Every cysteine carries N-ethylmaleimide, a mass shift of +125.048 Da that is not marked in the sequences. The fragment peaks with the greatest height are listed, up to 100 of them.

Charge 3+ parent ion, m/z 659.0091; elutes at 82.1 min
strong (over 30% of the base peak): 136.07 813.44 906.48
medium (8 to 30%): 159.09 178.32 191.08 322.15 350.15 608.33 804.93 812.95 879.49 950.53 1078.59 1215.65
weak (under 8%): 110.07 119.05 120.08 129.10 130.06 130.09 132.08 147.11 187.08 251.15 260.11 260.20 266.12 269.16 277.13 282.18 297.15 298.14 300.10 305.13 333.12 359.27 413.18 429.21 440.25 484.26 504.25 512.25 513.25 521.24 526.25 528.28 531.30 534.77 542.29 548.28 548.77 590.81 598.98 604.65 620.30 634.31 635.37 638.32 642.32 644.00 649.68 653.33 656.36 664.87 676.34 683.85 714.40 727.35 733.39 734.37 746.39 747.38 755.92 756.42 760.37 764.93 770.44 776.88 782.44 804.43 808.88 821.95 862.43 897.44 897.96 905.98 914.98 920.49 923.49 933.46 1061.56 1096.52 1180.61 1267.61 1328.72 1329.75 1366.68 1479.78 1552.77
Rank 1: not identified
Neutral mass: 1974.005 Da

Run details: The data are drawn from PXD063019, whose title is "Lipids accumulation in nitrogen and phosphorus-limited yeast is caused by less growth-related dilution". The study covers Yarrowia lipolytica and Rhodotorula toruloides. enzyme=trypsin. Fragmentation technique: HCD.